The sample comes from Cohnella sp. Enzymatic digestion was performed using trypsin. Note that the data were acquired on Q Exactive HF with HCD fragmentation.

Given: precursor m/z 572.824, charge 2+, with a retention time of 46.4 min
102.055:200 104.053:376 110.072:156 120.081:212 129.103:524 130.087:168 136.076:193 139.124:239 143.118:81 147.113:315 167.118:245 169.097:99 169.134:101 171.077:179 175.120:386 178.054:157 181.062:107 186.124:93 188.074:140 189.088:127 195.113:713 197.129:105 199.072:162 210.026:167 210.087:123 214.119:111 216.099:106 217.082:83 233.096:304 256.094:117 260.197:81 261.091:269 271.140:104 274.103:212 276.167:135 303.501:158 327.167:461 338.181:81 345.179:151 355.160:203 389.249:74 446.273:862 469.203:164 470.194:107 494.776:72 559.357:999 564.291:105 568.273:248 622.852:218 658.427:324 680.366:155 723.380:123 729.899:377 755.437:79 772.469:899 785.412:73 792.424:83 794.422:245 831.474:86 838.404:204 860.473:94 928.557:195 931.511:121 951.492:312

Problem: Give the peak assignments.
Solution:
| m/z | ion |
|---|---|
| 102.055 | a_1 |
| 175.120 | y_1 |
| 189.088 | a_2 |
| 199.072 | b_2-18 |
| 217.082 | b_2 |
| 256.094 | b_3-18 |
| 271.140 | GVN internal |
| 274.103 | b_3 |
| 276.167 | y_2 |
| 355.160 | b_4-18 |
| 389.249 | y_3 |
| 446.273 | y_4 |
| 469.203 | b_5-18 |
| 470.194 | b_5-17 |
| 559.357 | y_5 |
| 568.273 | b_6-18 |
| 658.427 | y_6 |
| 755.437 | y_7-17 |
| 772.469 | y_7 |
| 928.557 | y_9 |

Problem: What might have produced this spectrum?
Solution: ESGVNVIGLTR
P(correct): 0.99
Could also be: -

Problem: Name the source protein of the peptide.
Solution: Transcription attenuation protein MtrB (mtrB, A0ABT6TF64, Cohnella hashimotonis), residues 16 to 26.

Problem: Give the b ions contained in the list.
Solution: b2 and b3.

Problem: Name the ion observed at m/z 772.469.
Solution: It is y_7 at m/z 772.469: the last 7 residues (NVIGLTR), charge 1+.

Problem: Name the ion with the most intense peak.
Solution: m/z 559.357, ion y_5, the last 5 residues (IGLTR), charge 1+.